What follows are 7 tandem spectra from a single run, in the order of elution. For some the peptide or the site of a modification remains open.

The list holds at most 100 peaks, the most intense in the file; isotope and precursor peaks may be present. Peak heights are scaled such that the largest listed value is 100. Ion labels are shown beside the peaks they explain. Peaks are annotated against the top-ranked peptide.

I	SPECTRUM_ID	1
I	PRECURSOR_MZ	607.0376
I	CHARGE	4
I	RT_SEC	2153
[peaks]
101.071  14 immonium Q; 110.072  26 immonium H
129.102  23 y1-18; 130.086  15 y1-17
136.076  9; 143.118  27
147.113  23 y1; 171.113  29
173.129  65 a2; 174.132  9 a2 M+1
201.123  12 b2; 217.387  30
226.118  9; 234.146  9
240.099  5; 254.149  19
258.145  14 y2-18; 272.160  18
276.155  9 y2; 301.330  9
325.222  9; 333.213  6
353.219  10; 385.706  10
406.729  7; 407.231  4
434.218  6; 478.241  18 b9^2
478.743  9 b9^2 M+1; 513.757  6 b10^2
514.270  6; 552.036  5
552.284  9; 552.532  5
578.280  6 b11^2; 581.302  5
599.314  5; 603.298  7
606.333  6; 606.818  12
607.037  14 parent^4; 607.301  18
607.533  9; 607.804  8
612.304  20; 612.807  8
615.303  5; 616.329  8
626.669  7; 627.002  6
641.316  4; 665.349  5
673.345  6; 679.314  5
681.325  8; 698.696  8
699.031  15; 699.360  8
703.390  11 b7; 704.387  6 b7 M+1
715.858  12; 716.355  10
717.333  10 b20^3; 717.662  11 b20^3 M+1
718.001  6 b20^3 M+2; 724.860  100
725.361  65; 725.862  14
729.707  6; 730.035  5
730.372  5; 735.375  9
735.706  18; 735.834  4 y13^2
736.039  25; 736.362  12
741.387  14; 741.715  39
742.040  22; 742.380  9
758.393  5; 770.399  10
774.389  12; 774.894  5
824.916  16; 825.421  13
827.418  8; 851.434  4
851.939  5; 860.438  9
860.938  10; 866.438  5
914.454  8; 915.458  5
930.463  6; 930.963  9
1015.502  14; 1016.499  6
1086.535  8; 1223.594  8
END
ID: SIRFAAGHDAEGSQSHVHFDEK, 90%
Elemental formula: C104H153N33O35 | From protein: Adipose-secreted signaling protein (Adissp, Q9D1K7) | Species: Mus musculus
Probable second peptide in the scan: VATVPQHATSGPGPADVSK, 3+, precursor 606.98. Ions: b2 171.11, y2 234.15, b3 272.16, y3 333.21, y6 616.33, y10 914.45, y11 1015.50, y12 1086.54, y13 1223.59

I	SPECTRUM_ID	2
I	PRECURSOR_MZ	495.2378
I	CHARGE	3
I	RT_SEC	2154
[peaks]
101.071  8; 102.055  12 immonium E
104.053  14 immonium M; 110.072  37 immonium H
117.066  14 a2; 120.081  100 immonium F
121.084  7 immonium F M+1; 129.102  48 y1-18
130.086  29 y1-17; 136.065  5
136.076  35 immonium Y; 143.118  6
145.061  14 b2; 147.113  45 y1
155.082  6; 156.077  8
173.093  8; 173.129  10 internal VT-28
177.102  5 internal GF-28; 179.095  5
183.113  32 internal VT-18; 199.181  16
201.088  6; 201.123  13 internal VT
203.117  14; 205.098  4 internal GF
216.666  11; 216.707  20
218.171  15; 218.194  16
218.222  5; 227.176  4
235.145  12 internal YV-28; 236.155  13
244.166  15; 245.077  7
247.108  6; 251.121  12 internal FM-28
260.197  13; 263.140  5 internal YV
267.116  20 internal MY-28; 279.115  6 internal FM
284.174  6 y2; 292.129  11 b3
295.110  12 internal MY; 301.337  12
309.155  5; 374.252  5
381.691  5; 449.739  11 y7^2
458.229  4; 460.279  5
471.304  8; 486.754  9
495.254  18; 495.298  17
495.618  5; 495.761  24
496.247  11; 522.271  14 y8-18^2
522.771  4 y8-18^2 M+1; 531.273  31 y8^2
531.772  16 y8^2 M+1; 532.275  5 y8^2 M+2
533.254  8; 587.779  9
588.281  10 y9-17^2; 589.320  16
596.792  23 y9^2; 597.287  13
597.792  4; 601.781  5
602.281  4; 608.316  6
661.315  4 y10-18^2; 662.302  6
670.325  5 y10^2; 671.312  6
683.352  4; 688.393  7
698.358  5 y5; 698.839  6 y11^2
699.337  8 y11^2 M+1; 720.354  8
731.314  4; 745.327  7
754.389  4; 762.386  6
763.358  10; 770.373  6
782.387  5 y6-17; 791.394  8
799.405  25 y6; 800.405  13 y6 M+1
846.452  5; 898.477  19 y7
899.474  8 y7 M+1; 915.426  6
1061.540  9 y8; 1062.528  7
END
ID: SGFMYVTEREHK, 99%
Elemental formula: C65H98N18O20S | From protein: 480-kDa ankyrinG (Ank3, W6PPR4) | Species: Mus musculus

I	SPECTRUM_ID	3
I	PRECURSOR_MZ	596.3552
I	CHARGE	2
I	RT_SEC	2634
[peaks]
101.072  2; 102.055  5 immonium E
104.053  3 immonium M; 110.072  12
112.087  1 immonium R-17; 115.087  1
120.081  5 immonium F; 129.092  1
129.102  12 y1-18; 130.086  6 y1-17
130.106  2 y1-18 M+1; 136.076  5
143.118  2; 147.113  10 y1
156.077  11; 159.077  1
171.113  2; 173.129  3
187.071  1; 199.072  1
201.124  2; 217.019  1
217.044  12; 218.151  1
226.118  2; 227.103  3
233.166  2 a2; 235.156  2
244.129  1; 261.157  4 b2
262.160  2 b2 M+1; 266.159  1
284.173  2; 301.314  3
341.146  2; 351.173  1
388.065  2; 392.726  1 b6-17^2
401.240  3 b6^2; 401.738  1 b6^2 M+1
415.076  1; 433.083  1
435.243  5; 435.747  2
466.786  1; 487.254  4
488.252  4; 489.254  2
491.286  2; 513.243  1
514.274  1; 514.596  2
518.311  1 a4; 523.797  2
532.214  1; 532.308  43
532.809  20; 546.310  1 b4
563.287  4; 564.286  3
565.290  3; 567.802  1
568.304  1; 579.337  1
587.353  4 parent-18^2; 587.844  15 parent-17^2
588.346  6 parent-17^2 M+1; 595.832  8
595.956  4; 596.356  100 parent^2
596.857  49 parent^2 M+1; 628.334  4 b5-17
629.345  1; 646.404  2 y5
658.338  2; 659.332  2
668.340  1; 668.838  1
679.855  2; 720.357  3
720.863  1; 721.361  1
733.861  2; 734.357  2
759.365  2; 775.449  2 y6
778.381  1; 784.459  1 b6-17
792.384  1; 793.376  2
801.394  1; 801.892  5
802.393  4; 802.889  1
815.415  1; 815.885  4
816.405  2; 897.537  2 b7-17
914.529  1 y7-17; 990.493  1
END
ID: LFREVRIMK, 95%
Elemental formula: C54H94N16O12S

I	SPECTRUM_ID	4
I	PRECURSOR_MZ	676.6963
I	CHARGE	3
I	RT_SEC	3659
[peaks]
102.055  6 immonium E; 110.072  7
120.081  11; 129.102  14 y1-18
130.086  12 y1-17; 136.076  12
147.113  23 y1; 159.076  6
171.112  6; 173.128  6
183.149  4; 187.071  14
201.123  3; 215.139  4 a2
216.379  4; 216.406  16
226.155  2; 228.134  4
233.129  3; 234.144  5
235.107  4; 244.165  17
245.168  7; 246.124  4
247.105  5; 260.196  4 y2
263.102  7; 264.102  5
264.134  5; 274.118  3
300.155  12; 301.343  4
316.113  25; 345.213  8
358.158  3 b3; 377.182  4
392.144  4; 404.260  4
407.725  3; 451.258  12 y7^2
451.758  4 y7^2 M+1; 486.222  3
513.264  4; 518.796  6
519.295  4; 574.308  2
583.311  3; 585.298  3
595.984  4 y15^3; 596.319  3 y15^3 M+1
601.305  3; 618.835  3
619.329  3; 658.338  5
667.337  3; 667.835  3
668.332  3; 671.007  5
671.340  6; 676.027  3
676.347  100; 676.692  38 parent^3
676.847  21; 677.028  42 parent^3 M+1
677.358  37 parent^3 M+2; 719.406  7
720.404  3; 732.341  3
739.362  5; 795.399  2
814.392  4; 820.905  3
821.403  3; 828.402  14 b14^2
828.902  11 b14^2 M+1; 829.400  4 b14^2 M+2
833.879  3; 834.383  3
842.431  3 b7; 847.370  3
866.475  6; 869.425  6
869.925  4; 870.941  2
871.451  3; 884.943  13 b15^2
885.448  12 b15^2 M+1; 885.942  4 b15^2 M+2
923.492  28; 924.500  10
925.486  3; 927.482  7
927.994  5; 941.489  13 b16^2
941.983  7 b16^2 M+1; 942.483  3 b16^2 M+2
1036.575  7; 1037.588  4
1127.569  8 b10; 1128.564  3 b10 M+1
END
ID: LEDRNTLLGDERNELLK, 99%
Elemental formula: C85H146N26O31 | From protein: Janus kinase and microtubule interacting protein 2 (Jakmip2, D3YXK0) | Species: Mus musculus

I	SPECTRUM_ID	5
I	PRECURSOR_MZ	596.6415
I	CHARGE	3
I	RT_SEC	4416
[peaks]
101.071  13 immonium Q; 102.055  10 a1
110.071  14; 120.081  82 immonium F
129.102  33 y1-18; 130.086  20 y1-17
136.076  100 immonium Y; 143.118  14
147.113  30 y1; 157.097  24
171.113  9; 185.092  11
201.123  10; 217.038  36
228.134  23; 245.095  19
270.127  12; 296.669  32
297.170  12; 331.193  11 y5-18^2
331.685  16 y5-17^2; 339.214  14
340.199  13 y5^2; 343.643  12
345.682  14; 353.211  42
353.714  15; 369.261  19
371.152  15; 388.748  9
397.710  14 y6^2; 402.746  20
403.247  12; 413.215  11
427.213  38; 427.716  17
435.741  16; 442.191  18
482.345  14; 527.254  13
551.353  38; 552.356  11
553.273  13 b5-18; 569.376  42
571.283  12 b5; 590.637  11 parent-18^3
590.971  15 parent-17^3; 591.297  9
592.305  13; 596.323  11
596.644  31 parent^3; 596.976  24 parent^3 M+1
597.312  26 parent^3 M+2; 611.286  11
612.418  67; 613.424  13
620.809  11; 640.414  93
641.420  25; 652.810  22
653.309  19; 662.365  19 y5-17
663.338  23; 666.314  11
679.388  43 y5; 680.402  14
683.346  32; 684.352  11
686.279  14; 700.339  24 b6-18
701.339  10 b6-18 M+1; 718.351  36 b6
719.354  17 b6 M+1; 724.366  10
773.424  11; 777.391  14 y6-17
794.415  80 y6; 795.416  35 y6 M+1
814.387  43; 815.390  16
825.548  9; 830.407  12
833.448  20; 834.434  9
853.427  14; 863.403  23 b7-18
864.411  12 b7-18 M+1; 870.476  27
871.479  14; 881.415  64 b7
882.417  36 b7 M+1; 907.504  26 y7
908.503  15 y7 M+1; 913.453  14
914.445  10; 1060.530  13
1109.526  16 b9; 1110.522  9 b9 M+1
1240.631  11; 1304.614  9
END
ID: EGLRDFYLDQFRTK, 99%
Elemental formula: C81H122N22O24 | From protein: Glutamate receptor ionotropic, NMDA 2B (Grin2b, Q01097) | Species: Mus musculus

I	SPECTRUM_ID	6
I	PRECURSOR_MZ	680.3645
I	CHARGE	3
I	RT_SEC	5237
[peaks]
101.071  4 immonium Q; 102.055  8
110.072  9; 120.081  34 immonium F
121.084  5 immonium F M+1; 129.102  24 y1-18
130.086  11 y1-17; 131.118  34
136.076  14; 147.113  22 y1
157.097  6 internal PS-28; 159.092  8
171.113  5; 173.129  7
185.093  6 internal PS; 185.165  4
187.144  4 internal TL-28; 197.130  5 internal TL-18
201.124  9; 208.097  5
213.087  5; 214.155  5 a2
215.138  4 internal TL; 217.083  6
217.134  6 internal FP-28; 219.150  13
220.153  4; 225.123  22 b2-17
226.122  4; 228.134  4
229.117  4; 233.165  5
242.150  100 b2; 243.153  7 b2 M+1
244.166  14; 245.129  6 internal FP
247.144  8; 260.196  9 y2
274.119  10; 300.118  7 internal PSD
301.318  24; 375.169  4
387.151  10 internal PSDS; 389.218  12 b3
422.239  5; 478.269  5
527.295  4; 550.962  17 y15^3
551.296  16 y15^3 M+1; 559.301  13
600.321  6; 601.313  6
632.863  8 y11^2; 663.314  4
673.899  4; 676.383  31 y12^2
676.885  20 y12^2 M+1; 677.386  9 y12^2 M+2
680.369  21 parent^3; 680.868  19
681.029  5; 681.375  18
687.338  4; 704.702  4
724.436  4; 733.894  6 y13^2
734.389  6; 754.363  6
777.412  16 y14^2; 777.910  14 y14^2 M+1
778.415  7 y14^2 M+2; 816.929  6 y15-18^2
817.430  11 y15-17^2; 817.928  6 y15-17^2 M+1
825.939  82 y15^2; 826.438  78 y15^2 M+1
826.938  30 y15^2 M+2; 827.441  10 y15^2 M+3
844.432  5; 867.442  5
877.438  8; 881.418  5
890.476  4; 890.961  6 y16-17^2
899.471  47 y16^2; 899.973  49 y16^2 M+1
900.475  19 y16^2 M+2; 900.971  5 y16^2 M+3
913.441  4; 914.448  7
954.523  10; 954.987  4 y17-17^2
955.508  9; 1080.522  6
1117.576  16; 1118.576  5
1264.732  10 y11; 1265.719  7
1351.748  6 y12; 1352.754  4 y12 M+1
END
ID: LQFPSDSPTLTRTFSTLK, 99%
Elemental formula: C92H147N23O29 | From protein: Tubulin-specific chaperone E (Tbce, Q8CIV8) | Species: Mus musculus

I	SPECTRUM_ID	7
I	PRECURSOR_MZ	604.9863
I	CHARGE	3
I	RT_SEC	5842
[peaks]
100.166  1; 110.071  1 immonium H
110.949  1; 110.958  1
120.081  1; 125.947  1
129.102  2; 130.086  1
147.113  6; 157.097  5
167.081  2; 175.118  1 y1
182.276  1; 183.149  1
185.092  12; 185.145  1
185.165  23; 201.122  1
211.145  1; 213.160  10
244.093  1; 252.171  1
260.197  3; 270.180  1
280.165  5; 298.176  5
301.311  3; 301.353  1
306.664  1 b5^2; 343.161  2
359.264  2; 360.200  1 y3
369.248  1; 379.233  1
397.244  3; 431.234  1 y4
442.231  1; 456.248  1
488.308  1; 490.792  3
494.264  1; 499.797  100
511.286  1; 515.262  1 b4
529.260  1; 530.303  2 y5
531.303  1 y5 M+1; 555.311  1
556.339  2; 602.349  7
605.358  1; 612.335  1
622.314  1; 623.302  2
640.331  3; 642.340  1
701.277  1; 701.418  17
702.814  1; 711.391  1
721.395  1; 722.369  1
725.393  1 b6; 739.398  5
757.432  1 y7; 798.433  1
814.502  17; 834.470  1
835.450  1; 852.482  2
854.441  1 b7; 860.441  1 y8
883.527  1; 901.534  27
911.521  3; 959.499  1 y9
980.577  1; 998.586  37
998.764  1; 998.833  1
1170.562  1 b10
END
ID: HTYLPLEVCNIVAGQR, 60%; alternatively LVSPAVEGFESVGGSHIK, 15%
Another sequence also explains some of the peaks.
Probable second peptide in the scan: VLPSIVNEVLK, 2+, precursor 605.87. Ions: y1 147.11, b2 213.16, y2 260.20, y3 359.26, b4 397.24, y4 488.31, y5 602.35, y6 701.42, y7 814.50, b8 852.48, y8 901.53, y9 998.59

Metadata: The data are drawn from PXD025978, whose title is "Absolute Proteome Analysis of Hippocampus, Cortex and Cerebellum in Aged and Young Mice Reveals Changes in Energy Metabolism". The biological source of the sample is Mus musculus. Conditions of this sample: strain: C57BL/10J; extract: SDS lysate, MED FASP LysC and trypsin digest. Digestion protease: trypsin. These are HCD spectra acquired on Q Exactive HF.